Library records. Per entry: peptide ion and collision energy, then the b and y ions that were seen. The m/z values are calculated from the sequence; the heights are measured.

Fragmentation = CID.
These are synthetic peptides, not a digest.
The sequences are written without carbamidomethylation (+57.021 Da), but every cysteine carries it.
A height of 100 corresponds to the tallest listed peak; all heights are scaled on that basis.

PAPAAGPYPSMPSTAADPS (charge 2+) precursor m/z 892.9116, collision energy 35
1. mz 318.130 abund 5 [y(3)]
2. mz 337.187 abund 4 [b(4)]
3. mz 389.167 abund 1 [y(4)]
4. mz 408.224 abund 8 [b(5)]
5. mz 460.204 abund 2 [y(5)]
6. mz 465.246 abund 3 [b(6)]
7. mz 561.251 abund 4 [y(6)]
8. mz 725.362 abund 80 [b(8)]
9. mz 745.336 abund 92 [y(8)]
10. mz 822.414 abund 3 [b(9)]
11. mz 876.377 abund 10 [y(9)]
12. mz 909.446 abund 13 [b(10)]
13. mz 963.409 abund 2 [y(10)]
14. mz 1040.487 abund 100 [b(11)]
15. mz 1060.462 abund 82 [y(11)]
16. mz 1224.572 abund 8 [b(13)]
17. mz 1320.578 abund 4 [y(13)]
18. mz 1325.620 abund 4 [b(14)]
19. mz 1377.599 abund 16 [y(14)]
20. mz 1396.657 abund 6 [b(15)]
21. mz 1448.636 abund 9 [y(15)]
22. mz 1467.694 abund 15 [b(16)]
23. mz 1582.721 abund 61 [b(17)]

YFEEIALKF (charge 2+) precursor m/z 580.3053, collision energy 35
1. mz 166.086 abund 10 [y(1)]
2. mz 294.181 abund 30 [y(2)]
3. mz 296.197 abund 1 [y(5) 2+]
4. mz 311.139 abund 35 [b(2)]
5. mz 407.265 abund 17 [y(3)]
6. mz 425.239 abund 3 [y(7) 2+]
7. mz 440.182 abund 12 [b(3)]
8. mz 478.302 abund 31 [y(4)]
9. mz 497.766 abund 51 [b(8) 2+]
10. mz 498.774 abund 3 [y(8) 2+]
11. mz 569.224 abund 15 [b(4)]
12. mz 591.386 abund 12 [y(5)]
13. mz 682.308 abund 28 [b(5)]
14. mz 720.429 abund 21 [y(6)]
15. mz 753.345 abund 33 [b(6)]
16. mz 849.472 abund 91 [y(7)]
17. mz 866.429 abund 100 [b(7)]
18. mz 994.524 abund 68 [b(8)]
19. mz 996.540 abund 7 [y(8)]

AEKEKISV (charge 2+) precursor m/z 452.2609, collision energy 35
1. mz 201.087 abund 29 [b(2)]
2. mz 205.118 abund 38 [y(2)]
3. mz 229.616 abund 2 [b(4) 2+]
4. mz 293.663 abund 3 [b(5) 2+]
5. mz 318.202 abund 5 [y(3)]
6. mz 329.182 abund 7 [b(3)]
7. mz 350.205 abund 12 [b(6) 2+]
8. mz 352.221 abund 100 [y(6) 2+]
9. mz 393.721 abund 40 [b(7) 2+]
10. mz 416.742 abund 41 [y(7) 2+]
11. mz 446.297 abund 28 [y(4)]
12. mz 458.225 abund 12 [b(4)]
13. mz 575.340 abund 55 [y(5)]
14. mz 586.320 abund 32 [b(5)]
15. mz 699.404 abund 46 [b(6)]
16. mz 703.435 abund 74 [y(6)]
17. mz 786.436 abund 9 [b(7)]
18. mz 832.477 abund 2 [y(7)]

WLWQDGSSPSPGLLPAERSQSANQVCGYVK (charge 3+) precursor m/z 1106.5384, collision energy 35
1. mz 466.266 abund 2 [y(4)]
2. mz 486.250 abund 2 [b(3)]
3. mz 614.309 abund 3 [b(4)]
4. mz 626.297 abund 3 [y(5)]
5. mz 627.301 abund 1 [y(11) 2+]
6. mz 725.365 abund 2 [y(6)]
7. mz 729.336 abund 5 [b(5)]
8. mz 748.867 abund 4 [y(13) 2+]
9. mz 813.389 abund 6 [y(14) 2+]
10. mz 848.907 abund 3 [y(15) 2+]
11. mz 853.424 abund 1 [y(7)]
12. mz 873.389 abund 2 [b(7)]
13. mz 897.434 abund 76 [y(16) 2+]
14. mz 953.976 abund 26 [y(17) 2+]
15. mz 960.421 abund 8 [b(8)]
16. mz 967.467 abund 3 [y(8)]
17. mz 989.495 abund 2 [b(18) 2+]
18. mz 1010.518 abund 3 [y(18) 2+]
19. mz 1033.010 abund 2 [b(19) 2+]
20. mz 1038.504 abund 4 [y(9)]
21. mz 1039.028 abund 7 [y(19) 2+]
22. mz 1057.474 abund 5 [b(9)]
23. mz 1087.555 abund 32 [y(20) 2+]
24. mz 1125.536 abund 4 [y(10)]
25. mz 1131.071 abund 6 [y(21) 2+]
26. mz 1140.556 abund 1 [b(21) 2+]
27. mz 1144.506 abund 3 [b(10)]
28. mz 1179.597 abund 100 [y(22) 2+]
29. mz 1223.113 abund 43 [y(23) 2+]
30. mz 1233.096 abund 3 [b(23) 2+]
31. mz 1241.559 abund 2 [b(11)]
32. mz 1253.594 abund 2 [y(11)]
33. mz 1266.629 abund 13 [y(24) 2+]
34. mz 1295.140 abund 53 [y(25) 2+]
35. mz 1297.125 abund 3 [b(24) 2+]
36. mz 1298.580 abund 2 [b(12)]
37. mz 1340.626 abund 2 [y(12)]
38. mz 1346.659 abund 4 [b(25) 2+]
39. mz 1352.653 abund 40 [y(26) 2+]
40. mz 1416.683 abund 23 [y(27) 2+]
41. mz 1426.675 abund 1 [b(26) 2+]
42. mz 1496.727 abund 3 [y(13)]
43. mz 1509.722 abund 7 [y(28) 2+]
44. mz 1524.748 abund 11 [b(14)]
45. mz 1536.717 abund 2 [b(28) 2+]
46. mz 1566.264 abund 2 [y(29) 2+]
47. mz 1586.251 abund 1 [b(29) 2+]

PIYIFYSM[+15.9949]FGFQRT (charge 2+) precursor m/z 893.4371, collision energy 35
1. mz 276.167 abund 4 [y(2)]
2. mz 374.207 abund 18 [b(3)]
3. mz 404.225 abund 11 [y(3)]
4. mz 487.292 abund 9 [b(4)]
5. mz 551.294 abund 19 [y(4)]
6. mz 576.761 abund 2 [y(9) 2+]
7. mz 608.315 abund 30 [y(5)]
8. mz 634.360 abund 13 [b(5)]
9. mz 650.295 abund 3 [y(10) 2+]
10. mz 755.383 abund 35 [y(6)]
11. mz 788.369 abund 5 [y(12) 2+]
12. mz 797.423 abund 18 [b(6)]
13. mz 833.908 abund 100 [b(13) 2+]
14. mz 844.911 abund 3 [y(13) 2+]
15. mz 884.455 abund 15 [b(7)]
16. mz 902.419 abund 12 [y(7)]
17. mz 989.451 abund 57 [y(8)]
18. mz 1031.491 abund 10 [b(8)]
19. mz 1152.514 abund 55 [y(9)]
20. mz 1178.559 abund 11 [b(9)]
21. mz 1235.581 abund 14 [b(10)]
22. mz 1299.583 abund 49 [y(10)]
23. mz 1382.649 abund 7 [b(11)]
24. mz 1510.708 abund 6 [b(12)]
25. mz 1575.730 abund 10 [y(12)]

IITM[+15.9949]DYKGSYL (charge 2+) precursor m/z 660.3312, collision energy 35
1. mz 227.175 abund 8 [b(2)]
2. mz 295.165 abund 11 [y(2)]
3. mz 328.223 abund 4 [b(3)]
4. mz 439.219 abund 2 [y(4)]
5. mz 475.258 abund 3 [b(4)]
6. mz 496.723 abund 2 [y(8) 2+]
7. mz 513.252 abund 2 [b(9) 2+]
8. mz 547.247 abund 100 [y(9) 2+]
9. mz 567.314 abund 7 [y(5)]
10. mz 590.285 abund 6 [b(5)]
11. mz 594.784 abund 21 [b(10) 2+]
12. mz 603.789 abund 9 [y(10) 2+]
13. mz 730.377 abund 8 [y(6)]
14. mz 753.349 abund 12 [b(6)]
15. mz 845.404 abund 13 [y(7)]
16. mz 881.444 abund 6 [b(7)]
17. mz 938.465 abund 2 [b(8)]
18. mz 992.439 abund 8 [y(8)]
19. mz 1025.497 abund 21 [b(9)]
20. mz 1093.487 abund 48 [y(9)]
21. mz 1188.561 abund 7 [b(10)]
22. mz 1206.571 abund 2 [y(10)]

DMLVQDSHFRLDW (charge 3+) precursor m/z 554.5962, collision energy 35
1. mz 205.097 abund 6 [y(1)]
2. mz 247.075 abund 18 [b(2)]
3. mz 360.159 abund 11 [b(3)]
4. mz 459.227 abund 7 [b(4)]
5. mz 480.738 abund 2 [y(7) 2+]
6. mz 537.240 abund 3 [b(9) 2+]
7. mz 538.251 abund 3 [y(8) 2+]
8. mz 602.281 abund 22 [y(9) 2+]
9. mz 651.815 abund 69 [y(10) 2+]
10. mz 708.357 abund 100 [y(11) 2+]
11. mz 729.346 abund 28 [b(12) 2+]

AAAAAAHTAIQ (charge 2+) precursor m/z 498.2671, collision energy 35
1. mz 147.076 abund 12 [y(1)]
2. mz 214.119 abund 3 [b(3)]
3. mz 260.160 abund 17 [y(2)]
4. mz 285.156 abund 4 [b(4)]
5. mz 356.193 abund 5 [b(5)]
6. mz 368.690 abund 3 [b(9) 2+]
7. mz 425.233 abund 6 [b(10) 2+]
8. mz 427.230 abund 14 [b(6)]
9. mz 432.245 abund 3 [y(4)]
10. mz 462.749 abund 2 [y(10) 2+]
11. mz 564.289 abund 3 [b(7)]
12. mz 569.304 abund 3 [y(5)]
13. mz 640.341 abund 9 [y(6)]
14. mz 665.337 abund 2 [b(8)]
15. mz 711.378 abund 9 [y(7)]
16. mz 736.374 abund 31 [b(9)]
17. mz 782.416 abund 4 [y(8)]
18. mz 849.458 abund 100 [b(10)]
19. mz 853.453 abund 3 [y(9)]

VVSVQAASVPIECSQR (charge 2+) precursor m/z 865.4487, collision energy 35
1. mz 513.303 abund 1 [b(5)]
2. mz 538.264 abund 3 [y(9) 2+]
3. mz 550.240 abund 4 [y(4)]
4. mz 584.340 abund 2 [b(6)]
5. mz 655.377 abund 4 [b(7)]
6. mz 679.283 abund 5 [y(5)]
7. mz 742.409 abund 5 [b(8)]
8. mz 766.380 abund 2 [y(14) 2+]
9. mz 841.478 abund 11 [b(9)]
10. mz 889.420 abund 100 [y(7)]
11. mz 988.488 abund 13 [y(8)]
12. mz 1075.520 abund 16 [y(9)]
13. mz 1146.557 abund 11 [y(10)]
14. mz 1217.594 abund 6 [y(11)]
15. mz 1345.653 abund 4 [y(12)]

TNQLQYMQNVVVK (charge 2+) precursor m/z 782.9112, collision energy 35
1. mz 246.181 abund 7 [y(2)]
2. mz 344.156 abund 15 [b(3)]
3. mz 345.250 abund 24 [y(3)]
4. mz 444.318 abund 7 [y(4)]
5. mz 457.241 abund 22 [b(4)]
6. mz 490.765 abund 5 [y(8) 2+]
7. mz 558.361 abund 21 [y(5)]
8. mz 585.299 abund 22 [b(5)]
9. mz 611.337 abund 7 [y(10) 2+]
10. mz 675.366 abund 18 [y(11) 2+]
11. mz 686.420 abund 67 [y(6)]
12. mz 732.387 abund 24 [y(12) 2+]
13. mz 748.362 abund 17 [b(6)]
14. mz 817.460 abund 57 [y(7)]
15. mz 879.403 abund 23 [b(7)]
16. mz 980.523 abund 100 [y(8)]
17. mz 1007.461 abund 10 [b(8)]
18. mz 1108.582 abund 73 [y(9)]
19. mz 1121.504 abund 5 [b(9)]
20. mz 1220.573 abund 30 [b(10)]
21. mz 1221.666 abund 47 [y(10)]
22. mz 1319.641 abund 17 [b(11)]
23. mz 1349.725 abund 5 [y(11)]
24. mz 1418.710 abund 25 [b(12)]

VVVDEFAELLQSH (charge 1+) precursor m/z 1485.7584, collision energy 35
1. mz 484.251 abund 11 [y(4)]
2. mz 542.282 abund 3 [b(5)]
3. mz 597.336 abund 24 [y(5)]
4. mz 689.350 abund 14 [b(6)]
5. mz 726.378 abund 17 [y(6)]
6. mz 760.388 abund 14 [b(7)]
7. mz 797.415 abund 14 [y(7)]
8. mz 889.430 abund 44 [b(8)]
9. mz 944.484 abund 17 [y(8)]
10. mz 1002.514 abund 100 [b(9)]
11. mz 1073.526 abund 37 [y(9)]
12. mz 1115.598 abund 58 [b(10)]
13. mz 1188.553 abund 16 [y(10)]
14. mz 1243.657 abund 14 [b(11)]
15. mz 1287.622 abund 11 [y(11)]
16. mz 1330.689 abund 33 [b(12)]
17. mz 1386.690 abund 1 [y(12)]

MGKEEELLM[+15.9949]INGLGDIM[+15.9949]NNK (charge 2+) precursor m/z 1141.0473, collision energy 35
1. mz 375.199 abund 5 [y(3)]
2. mz 446.207 abund 7 [b(4)]
3. mz 522.234 abund 11 [y(4)]
4. mz 575.249 abund 9 [b(5)]
5. mz 595.793 abund 2 [b(10) 2+]
6. mz 635.318 abund 38 [y(5)]
7. mz 652.815 abund 1 [b(11) 2+]
8. mz 681.326 abund 1 [b(12) 2+]
9. mz 704.292 abund 15 [b(6)]
10. mz 732.863 abund 2 [y(13) 2+]
11. mz 750.345 abund 10 [y(6)]
12. mz 766.378 abund 2 [b(14) 2+]
13. mz 789.405 abund 5 [y(14) 2+]
14. mz 807.367 abund 39 [y(7)]
15. mz 817.376 abund 32 [b(7)]
16. mz 853.926 abund 1 [y(15) 2+]
17. mz 880.434 abund 2 [b(16) 2+]
18. mz 920.451 abund 13 [y(8)]
19. mz 930.460 abund 66 [b(8)]
20. mz 953.952 abund 1 [b(17) 2+]
21. mz 977.472 abund 83 [y(9)]
22. mz 982.969 abund 2 [y(17) 2+]
23. mz 1010.973 abund 7 [b(18) 2+]
24. mz 1047.016 abund 13 [y(18) 2+]
25. mz 1067.995 abund 22 [b(19) 2+]
26. mz 1075.527 abund 15 [y(19) 2+]
27. mz 1077.495 abund 100 [b(9)]
28. mz 1091.515 abund 72 [y(10)]
29. mz 1190.580 abund 66 [b(10)]
30. mz 1204.599 abund 28 [y(11)]
31. mz 1304.622 abund 27 [b(11)]
32. mz 1351.634 abund 33 [y(12)]
33. mz 1361.644 abund 7 [b(12)]
34. mz 1464.719 abund 20 [y(13)]
35. mz 1474.728 abund 23 [b(13)]
36. mz 1531.750 abund 8 [b(14)]
37. mz 1577.803 abund 16 [y(14)]
38. mz 1646.776 abund 31 [b(15)]
39. mz 1706.845 abund 6 [y(15)]
40. mz 1759.860 abund 12 [b(16)]
41. mz 1835.888 abund 4 [y(16)]
42. mz 1906.896 abund 6 [b(17)]
43. mz 1964.930 abund 2 [y(17)]

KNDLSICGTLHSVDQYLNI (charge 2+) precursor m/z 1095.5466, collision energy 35
1. mz 358.172 abund 2 [b(3)]
2. mz 471.256 abund 2 [b(4)]
3. mz 522.292 abund 3 [y(4)]
4. mz 558.288 abund 1 [b(5)]
5. mz 650.351 abund 5 [y(5)]
6. mz 671.372 abund 10 [b(6)]
7. mz 713.361 abund 1 [b(13) 2+]
8. mz 760.364 abund 1 [y(13) 2+]
9. mz 765.378 abund 2 [y(6)]
10. mz 770.875 abund 5 [b(14) 2+]
11. mz 816.906 abund 2 [y(14) 2+]
12. mz 831.403 abund 6 [b(7)]
13. mz 834.904 abund 12 [b(15) 2+]
14. mz 860.422 abund 3 [y(15) 2+]
15. mz 864.446 abund 3 [y(7)]
16. mz 888.424 abund 3 [b(8)]
17. mz 916.964 abund 36 [y(16) 2+]
18. mz 951.478 abund 6 [y(8)]
19. mz 972.978 abund 100 [b(17) 2+]
20. mz 974.478 abund 7 [y(17) 2+]
21. mz 989.472 abund 7 [b(9)]
22. mz 1029.999 abund 74 [b(18) 2+]
23. mz 1031.499 abund 23 [y(18) 2+]
24. mz 1088.537 abund 2 [y(9)]
25. mz 1102.556 abund 5 [b(10)]
26. mz 1201.621 abund 6 [y(10)]
27. mz 1239.615 abund 26 [b(11)]
28. mz 1302.669 abund 4 [y(11)]
29. mz 1326.647 abund 8 [b(12)]
30. mz 1359.690 abund 10 [y(12)]
31. mz 1425.715 abund 17 [b(13)]
32. mz 1519.721 abund 17 [y(13)]
33. mz 1540.742 abund 35 [b(14)]
34. mz 1632.805 abund 5 [y(14)]
35. mz 1668.801 abund 11 [b(15)]
36. mz 1719.837 abund 7 [y(15)]
37. mz 1831.864 abund 3 [b(16)]
38. mz 1832.921 abund 10 [y(16)]
39. mz 1947.948 abund 2 [y(17)]

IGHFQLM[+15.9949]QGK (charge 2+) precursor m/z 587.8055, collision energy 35
1. mz 204.134 abund 3 [y(2)]
2. mz 308.172 abund 12 [b(3)]
3. mz 332.193 abund 4 [y(3)]
4. mz 455.240 abund 8 [b(4)]
5. mz 479.228 abund 7 [y(4)]
6. mz 502.753 abund 100 [y(8) 2+]
7. mz 514.753 abund 3 [b(9) 2+]
8. mz 531.263 abund 17 [y(9) 2+]
9. mz 592.312 abund 1 [y(5)]
10. mz 696.383 abund 6 [b(6)]
11. mz 720.371 abund 14 [y(6)]
12. mz 843.418 abund 5 [b(7)]
13. mz 867.439 abund 27 [y(7)]
14. mz 971.477 abund 4 [b(8)]
15. mz 1028.498 abund 3 [b(9)]